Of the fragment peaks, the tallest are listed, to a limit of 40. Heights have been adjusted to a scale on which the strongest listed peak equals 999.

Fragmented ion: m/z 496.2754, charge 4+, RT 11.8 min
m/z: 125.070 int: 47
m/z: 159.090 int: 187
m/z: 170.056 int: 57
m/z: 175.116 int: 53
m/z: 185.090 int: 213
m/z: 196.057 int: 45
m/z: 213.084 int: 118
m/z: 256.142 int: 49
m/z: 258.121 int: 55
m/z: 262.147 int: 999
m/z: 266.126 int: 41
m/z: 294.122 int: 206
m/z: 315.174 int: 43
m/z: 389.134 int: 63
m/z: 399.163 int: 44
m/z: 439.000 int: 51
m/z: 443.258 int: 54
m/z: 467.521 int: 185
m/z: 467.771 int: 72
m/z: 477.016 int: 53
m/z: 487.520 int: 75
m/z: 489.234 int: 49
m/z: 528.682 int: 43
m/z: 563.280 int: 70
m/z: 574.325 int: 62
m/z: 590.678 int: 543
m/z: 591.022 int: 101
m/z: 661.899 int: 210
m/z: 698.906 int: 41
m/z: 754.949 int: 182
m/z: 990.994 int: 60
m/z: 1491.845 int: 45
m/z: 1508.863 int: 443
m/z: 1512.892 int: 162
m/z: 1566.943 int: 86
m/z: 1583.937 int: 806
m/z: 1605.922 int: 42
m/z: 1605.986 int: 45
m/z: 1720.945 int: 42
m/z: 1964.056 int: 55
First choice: DPWAVSPRRKLISVDSR, 0.90
Theoretical neutral mass: 1981.0857 Da
Mass error: -6.7 ppm
Backbone bonds with an ion: 8 of 16
Interpreted peaks:
m/z: 125.070 int: 47 assignment: unknown
m/z: 159.090 int: 187 assignment: immonium W
m/z: 170.056 int: 57 assignment: unknown
m/z: 175.116 int: 53 assignment: y1+
m/z: 185.090 int: 213 assignment: a2+
m/z: 196.057 int: 45 assignment: unknown
m/z: 213.084 int: 118 assignment: b2+
m/z: 256.142 int: 49 assignment: unknown
m/z: 258.121 int: 55 assignment: int WA
m/z: 262.147 int: 999 assignment: y2+
m/z: 266.126 int: 41 assignment: unknown
m/z: 294.122 int: 206 assignment: unknown
m/z: 315.174 int: 43 assignment: unknown
m/z: 389.134 int: 63 assignment: unknown
m/z: 399.163 int: 44 assignment: b3+
m/z: 439.000 int: 51 assignment: unknown
m/z: 443.258 int: 54 assignment: y15++++
m/z: 467.521 int: 185 assignment: y16++++
m/z: 467.771 int: 72 assignment: y16++++ 13C
m/z: 477.016 int: 53 assignment: unknown
m/z: 487.520 int: 75 assignment: unknown
m/z: 489.234 int: 49 assignment: unknown
m/z: 528.682 int: 43 assignment: unknown
m/z: 563.280 int: 70 assignment: y5+
m/z: 574.325 int: 62 assignment: b15+++
m/z: 590.678 int: 543 assignment: y15+++
m/z: 591.022 int: 101 assignment: y15+++ 13C
m/z: 661.899 int: 210 assignment: unknown
m/z: 698.906 int: 41 assignment: y12-NH3++
m/z: 754.949 int: 182 assignment: unknown
m/z: 990.994 int: 60 assignment: unknown
m/z: 1491.845 int: 45 assignment: unknown
m/z: 1508.863 int: 443 assignment: unknown
m/z: 1512.892 int: 162 assignment: y13+
m/z: 1566.943 int: 86 assignment: y14-NH3+
m/z: 1583.937 int: 806 assignment: y14+
m/z: 1605.922 int: 42 assignment: b14+
m/z: 1605.986 int: 45 assignment: unknown
m/z: 1720.945 int: 42 assignment: b15+
m/z: 1964.056 int: 55 assignment: unknown

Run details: This sample is of Homo sapiens origin. Protease: none. The mass spectrometer used for acquisition was TripleTOF 5600.